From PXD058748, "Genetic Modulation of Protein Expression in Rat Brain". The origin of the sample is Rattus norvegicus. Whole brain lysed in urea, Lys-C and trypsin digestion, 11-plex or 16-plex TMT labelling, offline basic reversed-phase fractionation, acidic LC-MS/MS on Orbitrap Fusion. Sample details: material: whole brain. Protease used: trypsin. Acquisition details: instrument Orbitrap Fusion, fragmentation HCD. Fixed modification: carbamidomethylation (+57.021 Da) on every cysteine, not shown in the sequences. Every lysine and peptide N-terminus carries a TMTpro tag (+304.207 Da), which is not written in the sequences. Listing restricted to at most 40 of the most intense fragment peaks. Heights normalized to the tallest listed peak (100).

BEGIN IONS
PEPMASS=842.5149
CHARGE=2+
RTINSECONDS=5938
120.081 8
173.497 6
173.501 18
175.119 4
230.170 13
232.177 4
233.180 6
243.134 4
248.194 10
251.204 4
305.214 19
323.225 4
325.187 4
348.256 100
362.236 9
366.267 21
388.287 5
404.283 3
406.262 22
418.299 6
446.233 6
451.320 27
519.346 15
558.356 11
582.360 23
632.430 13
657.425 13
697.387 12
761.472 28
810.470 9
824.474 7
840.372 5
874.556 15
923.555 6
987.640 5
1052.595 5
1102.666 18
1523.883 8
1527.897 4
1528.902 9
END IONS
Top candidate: TLLELLDMK
Certainty: 99%
Also possible: none
Modified residues: only the fixed ones; Monoisotopic mass: 1683.0138 Da; Backbone bonds with an ion: 8 of 8; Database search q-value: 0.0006; Precursor neutral mass: 1683.015 Da; Residues the ladder does not order: none
Annotation: [(451.320, "y1 +K"), (582.360, "y2 +M"), (697.387, "y3 +D"), (810.470, "y4 +L"), (923.555, "y5 +L"), (1052.595, "y6 +E"), (406.262, "b1 +T"), (519.346, "b2 +L"), (632.430, "b3 +L"), (761.472, "b4 +E"), (874.556, "b5 +L"), (987.640, "b6 +L"), (1102.666, "b7 +D"), (305.214, "whole tag")]